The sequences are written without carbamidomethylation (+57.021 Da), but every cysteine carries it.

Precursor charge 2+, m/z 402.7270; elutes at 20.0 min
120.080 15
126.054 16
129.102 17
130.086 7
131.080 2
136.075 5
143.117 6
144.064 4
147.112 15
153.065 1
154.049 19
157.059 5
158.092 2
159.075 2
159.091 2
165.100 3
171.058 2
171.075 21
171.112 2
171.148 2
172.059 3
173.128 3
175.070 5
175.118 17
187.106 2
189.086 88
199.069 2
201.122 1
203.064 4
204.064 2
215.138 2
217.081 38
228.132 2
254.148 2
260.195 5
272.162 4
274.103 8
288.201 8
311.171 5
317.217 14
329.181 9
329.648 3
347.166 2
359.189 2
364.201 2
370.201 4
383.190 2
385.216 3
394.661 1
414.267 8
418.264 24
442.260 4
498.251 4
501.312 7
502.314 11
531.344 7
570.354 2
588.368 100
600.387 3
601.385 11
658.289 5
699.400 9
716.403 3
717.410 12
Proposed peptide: SEGITGLK
Match confidence: 99%
Explained intensity: 62%
Bond coverage: 7 of 7
Protein match: DNA replication licensing factor mcm-6 (mcm-6, P34647)
Location: 277-284
Taxon: Caenorhabditis elegans
Measured neutral mass: 803.439 Da
Peak labels:
* 147.112 = y1
* 260.195 = y2
* 317.217 = y3
* 418.264 = y4
* 531.344 = y5
* 588.368 = y6
* 717.410 = y7
* 217.081 = b2
* 274.103 = b3
* 129.102 = y1-H2O
* 130.086 = y1-NH3
* 201.122 = y4-NH3²⁺
* 570.354 = y6-H2O
* 699.400 = y7-H2O
* 199.069 = b2-H2O
* 189.086 = a2
* 131.080 = internal TG-CO
* 143.117 = internal GI-CO
* 159.075 = internal TG
* 171.112 = internal GI
* 215.138 = internal IT
* 329.181 = internal GITG

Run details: Organism(s): Caenorhabditis elegans. Digestion protease: trypsin. Fragmentation by HCD; spectra measured on Orbitrap Exploris 480.